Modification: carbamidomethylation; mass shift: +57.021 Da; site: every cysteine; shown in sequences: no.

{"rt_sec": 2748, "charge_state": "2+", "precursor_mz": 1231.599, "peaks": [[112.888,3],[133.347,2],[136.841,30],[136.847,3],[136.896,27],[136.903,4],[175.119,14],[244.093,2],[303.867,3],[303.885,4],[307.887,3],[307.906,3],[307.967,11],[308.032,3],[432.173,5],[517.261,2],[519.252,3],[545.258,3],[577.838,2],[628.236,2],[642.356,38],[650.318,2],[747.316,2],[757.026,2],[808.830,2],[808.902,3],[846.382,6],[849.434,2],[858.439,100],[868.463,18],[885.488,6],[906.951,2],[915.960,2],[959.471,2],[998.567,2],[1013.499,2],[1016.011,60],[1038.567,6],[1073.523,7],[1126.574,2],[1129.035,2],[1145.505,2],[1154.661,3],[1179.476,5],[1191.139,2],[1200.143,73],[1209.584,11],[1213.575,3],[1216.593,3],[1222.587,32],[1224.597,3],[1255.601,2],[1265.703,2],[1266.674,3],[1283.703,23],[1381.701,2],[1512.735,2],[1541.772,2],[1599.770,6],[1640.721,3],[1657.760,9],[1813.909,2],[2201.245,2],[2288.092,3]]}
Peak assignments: {"175.12": "y1", "519.25": "y4", "885.49": "y7", "998.57": "y8", "1154.66": "y10", "1283.70": "y11", "642.36": "y11^2", "808.90": "y14^2", "858.44": "y15^2", "915.96": "y16^2", "959.47": "y17^2", "1016.01": "y18^2", "1073.52": "y19^2", "432.17": "b4", "545.26": "b5", "747.32": "b7", "846.38": "b8", "1179.48": "b11", "2288.09": "b21", "868.46": "y7-NH3", "1038.57": "y9-NH3", "1265.70": "y11-H2O", "1266.67": "y11-NH3", "1381.70": "y12-NH3", "1512.74": "y13-NH3", "1599.77": "y14-NH3", "849.43": "y15-H2O^2", "906.95": "y16-H2O^2", "1129.04": "y20-NH3^2", "517.26": "a5", "1222.59": "precursor-H2O^2", "244.09": "QD internal"}
Top candidate: STQDLSDVSMDEVGIPLRNTER (prob. 0.99)
Modified residues: none | Molecular formula: C100H168N30O40S | Calculated monoisotopic mass: 2461.1755 Da | Share of listed intensity explained: 62% | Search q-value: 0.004 | Protein match: Sorbin and SH3 domain-containing protein 1 (SORBS1, Q9BX66) | Protein positions: 369-390

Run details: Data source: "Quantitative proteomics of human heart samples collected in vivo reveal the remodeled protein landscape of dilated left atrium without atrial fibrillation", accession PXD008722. Origin (species): Homo sapiens. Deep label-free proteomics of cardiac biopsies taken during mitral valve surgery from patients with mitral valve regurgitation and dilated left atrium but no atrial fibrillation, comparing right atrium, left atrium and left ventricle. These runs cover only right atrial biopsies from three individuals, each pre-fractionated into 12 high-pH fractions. Sample details: material: right atrium biopsy; clinical group: mitral valve regurgitation; fraction: 6. Cleavage enzyme: trypsin. Fragmentation by HCD; spectra measured on Q Exactive.